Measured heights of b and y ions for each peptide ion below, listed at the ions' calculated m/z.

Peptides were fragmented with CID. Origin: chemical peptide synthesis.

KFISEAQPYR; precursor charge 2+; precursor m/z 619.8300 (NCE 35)
1110.5579	849 [y9],
1064.5411	70 [b9],
963.4894	949 [y8],
901.4778	10 [b8],
850.4053	999 [y7],
804.4250	280 [b7],
763.3734	220 [y6],
676.3665	110 [b6],
634.3307	420 [y5],
605.3293	160 [b5],
563.2936	230 [y4],
555.7825	20 [y9^2],
482.2484	10 [y8^2],
476.2867	60 [b4],
435.2350	509 [y3],
389.2547	150 [b3],
338.1823	20 [y2],
276.1707	120 [b2],
175.1190	10 [y1]

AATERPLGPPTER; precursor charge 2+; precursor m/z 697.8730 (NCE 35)
1220.6270	410 [b12],
1091.5844	70 [b11],
893.4839	40 [b9],
866.4730	999 [y8],
796.4312	240 [b8],
769.4203	50 [y7],
739.4097	130 [b7],
662.3544	50 [y12^2],
656.3362	230 [y6],
626.8359	20 [y11^2],
626.3256	50 [b6],
610.8171	30 [b12^2],
599.3148	240 [y5],
576.3120	40 [y10^2],
546.2958	20 [b11^2],
529.2729	370 [b5],
511.7907	460 [y9^2],
502.2620	70 [y4],
495.7720	20 [b10^2],
447.2456	10 [b9^2],
433.7402	20 [y8^2],
373.1718	20 [b4],
370.2085	60 [b7^2],
328.6718	10 [y6^2],
304.1616	20 [y2],
244.1292	30 [b3]

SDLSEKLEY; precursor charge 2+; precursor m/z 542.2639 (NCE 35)
902.4465	999 [b8],
881.4615	210 [y7],
773.4039	190 [b7],
768.3774	470 [y6],
681.3454	180 [y5],
660.3199	50 [b6],
552.3028	90 [y4],
532.2249	40 [b5],
451.7269	160 [b8^2],
441.2344	180 [y7^2],
424.2078	30 [y3],
403.1823	70 [b4],
384.6924	40 [y6^2],
316.1503	120 [b3],
311.1237	50 [y2],
203.0663	80 [b2],
182.0812	350 [y1]

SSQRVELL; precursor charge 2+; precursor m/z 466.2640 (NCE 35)
800.4261	649 [b7],
757.4567	100 [y6],
687.3420	629 [b6],
629.3981	60 [y5],
558.2994	170 [b5],
473.2970	20 [y4],
459.2310	80 [b4],
422.7480	30 [y7^2],
400.7167	999 [b7^2],
379.2320	50 [y6^2],
374.2286	100 [y3],
344.1747	60 [b6^2],
245.1860	370 [y2],
175.0713	30 [b2],
132.1019	20 [y1]

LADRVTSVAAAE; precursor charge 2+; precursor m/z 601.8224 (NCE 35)
1055.5844	160 [b11],
1018.5164	20 [y10],
984.5472	519 [b10],
913.5101	380 [b9],
842.4730	539 [b8],
747.3883	10 [y8],
743.4046	80 [b7],
656.3726	140 [b6],
648.3199	30 [y7],
555.3250	80 [b5],
547.2722	110 [y6],
545.2804	60 [y11^2],
528.2958	999 [b11^2],
509.7618	20 [y10^2],
492.7773	579 [b10^2],
460.2402	90 [y5],
457.2587	100 [b9^2],
456.2565	30 [b4],
452.2484	30 [y9^2],
361.1718	220 [y4],
300.1554	10 [b3],
290.1347	100 [y3],
219.0975	200 [y2]

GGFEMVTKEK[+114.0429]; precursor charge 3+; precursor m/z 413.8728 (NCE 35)
849.4499	32 [y6],
722.3178	48 [b7],
718.4094	48 [y5],
621.2701	127 [b6],
619.3409	238 [y4],
591.7948	48 [y9^2],
563.2841	999 [y8^2],
522.2017	159 [b5],
518.2933	48 [y3],
490.2313	397 [b9^2],
425.7100	206 [b8^2],
391.1612	159 [b4],
390.1983	206 [y2],
359.7083	174 [y5^2],
310.1741	159 [y4^2],
262.1186	111 [b3],
261.1557	174 [y1],
259.6503	63 [y3^2]

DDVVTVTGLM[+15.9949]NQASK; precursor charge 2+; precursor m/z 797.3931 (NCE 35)
1447.6733	60 [b14],
1360.6414	120 [b13],
1289.6042	80 [b12],
1264.6566	40 [y12],
1165.5881	400 [y11],
1161.5457	40 [b11],
1064.5405	190 [y10],
1047.5027	110 [b10],
965.4720	999 [y9],
900.4673	90 [b9],
864.4244	679 [y8],
807.4029	110 [y7],
787.3832	100 [b8],
730.3618	230 [b7],
694.3188	290 [y6],
682.3661	40 [y13^2],
632.8319	130 [y12^2],
629.3141	130 [b6],
583.2977	40 [y11^2],
547.2834	190 [y5],
532.7739	10 [y10^2],
530.2457	110 [b5],
483.2397	10 [y9^2],
433.2405	40 [y4],
429.1980	120 [b4],
330.1296	150 [b3],
305.1819	50 [y3],
234.1448	30 [y2]

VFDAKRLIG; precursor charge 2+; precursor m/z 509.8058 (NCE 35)
919.5359	50 [y8],
830.4883	90 [b7],
772.4676	999 [y7],
717.4042	70 [b6],
657.4406	480 [y6],
586.4035	270 [y5],
472.2898	909 [b8^2],
460.2716	689 [y8^2],
458.3085	879 [y4],
433.2082	70 [b4],
415.7478	120 [b7^2],
386.7374	769 [y7^2],
362.1711	280 [b3],
359.2057	30 [b6^2],
329.2239	320 [y6^2],
293.7054	30 [y5^2],
247.1441	210 [b2],
189.1234	30 [y2]

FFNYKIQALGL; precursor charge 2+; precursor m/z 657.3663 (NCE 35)
1182.6306	29 [b10],
1125.6091	470 [b9],
1019.5884	264 [y9],
1012.5251	206 [b8],
941.4880	206 [b7],
905.5455	176 [y8],
813.4294	264 [b6],
742.4822	176 [y7],
700.3453	88 [b5],
614.3872	206 [y6],
591.8190	382 [b10^2],
583.8320	88 [y10^2],
572.2504	323 [b4],
563.3082	999 [b9^2],
510.2979	176 [y9^2],
506.7662	235 [b8^2],
501.3031	147 [y5],
453.2764	176 [y8^2],
373.2445	118 [y4],
302.2074	176 [y3],
295.1441	118 [b2]